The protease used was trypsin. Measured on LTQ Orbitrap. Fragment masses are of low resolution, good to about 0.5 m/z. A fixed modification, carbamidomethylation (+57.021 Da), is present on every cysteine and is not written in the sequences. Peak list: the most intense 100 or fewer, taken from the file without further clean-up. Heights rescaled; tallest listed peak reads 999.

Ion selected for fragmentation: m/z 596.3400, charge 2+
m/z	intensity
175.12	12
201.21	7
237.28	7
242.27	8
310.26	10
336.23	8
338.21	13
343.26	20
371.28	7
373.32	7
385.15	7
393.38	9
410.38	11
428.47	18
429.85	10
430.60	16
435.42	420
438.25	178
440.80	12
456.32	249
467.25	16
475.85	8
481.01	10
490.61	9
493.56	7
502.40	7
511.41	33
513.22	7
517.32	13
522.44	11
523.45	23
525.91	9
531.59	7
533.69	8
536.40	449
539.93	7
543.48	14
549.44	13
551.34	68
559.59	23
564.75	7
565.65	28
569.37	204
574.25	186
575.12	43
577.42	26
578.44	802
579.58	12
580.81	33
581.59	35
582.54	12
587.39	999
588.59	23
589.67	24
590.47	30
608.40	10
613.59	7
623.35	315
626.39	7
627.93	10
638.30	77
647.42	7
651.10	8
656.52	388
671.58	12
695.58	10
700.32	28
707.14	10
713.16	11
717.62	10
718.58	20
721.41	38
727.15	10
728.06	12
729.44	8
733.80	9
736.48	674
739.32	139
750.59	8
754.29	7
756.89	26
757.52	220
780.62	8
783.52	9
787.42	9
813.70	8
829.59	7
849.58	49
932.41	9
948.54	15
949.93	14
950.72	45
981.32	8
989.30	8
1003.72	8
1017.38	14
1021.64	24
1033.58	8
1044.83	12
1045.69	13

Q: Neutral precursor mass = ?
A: (m/z − 1.00728) × 2 = 1190.665 Da.

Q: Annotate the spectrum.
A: [(343.26, "b4"), (435.42, "y3"), (438.25, "b5-H2O"), (456.32, "b5"), (511.41, "y9²⁺"), (536.40, "y4"), (551.34, "b6-H2O"), (569.37, "b6"), (587.39, "prec-H2O²⁺"), (623.35, "y5"), (656.52, "b7"), (718.58, "y6-H2O"), (736.48, "y6"), (757.52, "b8"), (849.58, "y7"), (950.72, "y8"), (1021.64, "y9")]

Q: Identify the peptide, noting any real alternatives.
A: GIATIISTPYR (confident, 99%)

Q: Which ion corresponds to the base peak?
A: The annotation at m/z 587.39 is prec-H2O²⁺, which stands for the whole peptide after loss of water.

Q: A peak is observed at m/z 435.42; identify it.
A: The ion observed at m/z 435.42 is y3. It represents the last 3 residues (PYR), charge 1+.

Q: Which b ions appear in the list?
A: b4, b5, b6, b7 and b8.

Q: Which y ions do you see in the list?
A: y3, y4, y5, y6, y7, y8 and y9.